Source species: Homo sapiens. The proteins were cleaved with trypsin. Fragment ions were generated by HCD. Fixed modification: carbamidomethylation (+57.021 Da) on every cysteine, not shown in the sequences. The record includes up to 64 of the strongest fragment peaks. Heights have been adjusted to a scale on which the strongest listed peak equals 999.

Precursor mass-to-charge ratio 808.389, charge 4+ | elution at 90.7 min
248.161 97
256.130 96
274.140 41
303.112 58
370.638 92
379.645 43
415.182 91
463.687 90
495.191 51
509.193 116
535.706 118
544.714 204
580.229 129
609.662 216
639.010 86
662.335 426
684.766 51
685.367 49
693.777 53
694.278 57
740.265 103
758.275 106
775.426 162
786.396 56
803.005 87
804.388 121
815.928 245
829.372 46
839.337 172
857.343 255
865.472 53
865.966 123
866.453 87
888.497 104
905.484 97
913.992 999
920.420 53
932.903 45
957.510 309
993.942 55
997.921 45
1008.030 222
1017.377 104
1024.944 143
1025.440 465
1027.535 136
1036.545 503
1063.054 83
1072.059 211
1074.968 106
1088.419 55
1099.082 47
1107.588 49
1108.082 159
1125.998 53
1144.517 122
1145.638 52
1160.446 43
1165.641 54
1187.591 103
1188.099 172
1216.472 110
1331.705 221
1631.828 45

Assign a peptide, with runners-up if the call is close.
EM[Oxidation]EHNTVCAAGTSPVGEIGEEKILPTSETK (99%)

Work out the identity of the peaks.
{"y2": 248.161, "y5-H2O++": 274.140, "int CAA": 303.112, "b6-H2O++": 370.638, "b6++": 379.645, "int PTSE": 415.182, "b8++": 509.193, "b9-H2O++": 535.706, "b9++": 544.714, "b10++": 580.229, "y17+++": 609.662, "y6": 662.335, "b13-H2O++": 693.777, "b13-NH3++": 694.278, "b6-H2O": 740.265, "b6": 758.275, "y7": 775.426, "y15++": 815.928, "b7-H2O": 839.337, "b7": 857.343, "y16++": 865.472, "y8": 888.497, "y17-NH3++": 905.484, "y17++": 913.992, "y18++": 957.510, "y19++": 1008.030, "b8": 1017.377, "y20-H2O++": 1027.535, "y20++": 1036.545, "y21-H2O++": 1063.054, "y21++": 1072.059, "b9": 1088.419, "y22-NH3++": 1099.082, "y22++": 1107.588, "y10": 1145.638, "y23++": 1187.591, "y23++ iso1": 1188.099, "b11": 1216.472, "y12": 1331.705}

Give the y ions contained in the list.
y2, y6, y7, y8, y10, y12, y15, y16, y17, y18, y19, y20, y21, y22 and y23.